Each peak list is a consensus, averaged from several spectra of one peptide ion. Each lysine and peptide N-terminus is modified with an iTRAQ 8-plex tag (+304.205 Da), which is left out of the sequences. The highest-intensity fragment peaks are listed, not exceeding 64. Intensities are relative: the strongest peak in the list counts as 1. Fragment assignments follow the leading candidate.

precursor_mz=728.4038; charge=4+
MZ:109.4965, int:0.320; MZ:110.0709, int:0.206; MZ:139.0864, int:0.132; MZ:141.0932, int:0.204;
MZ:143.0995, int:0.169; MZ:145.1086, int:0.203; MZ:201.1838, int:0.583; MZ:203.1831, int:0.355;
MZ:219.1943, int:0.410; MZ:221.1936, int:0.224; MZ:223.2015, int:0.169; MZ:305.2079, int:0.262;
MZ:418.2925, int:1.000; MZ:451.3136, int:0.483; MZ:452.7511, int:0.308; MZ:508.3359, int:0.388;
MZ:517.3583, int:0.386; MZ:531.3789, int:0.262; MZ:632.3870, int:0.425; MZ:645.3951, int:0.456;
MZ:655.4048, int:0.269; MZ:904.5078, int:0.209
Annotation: 451.3136 [y1], 508.3359 [y2], 645.3951 [y3], 418.2925 [b1], 517.3583 [b2], 632.3870 [b3], 904.5078 [b6], 110.0709 [imm. H], 305.2079 [tag ion]
Proposed peptides: {"LVDTNGAGDAFVGGFLSQLVHGK": "90%"}
Mods: only the fixed ones
Chemical formula: C117[13C]14H208N34[15N]2O38
Theoretical neutral mass: 2909.5861 Da
Matched intensity: 51%
Species: Arabidopsis thaliana

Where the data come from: Taxonomy: Arabidopsis thaliana. The fragments were produced by HCD.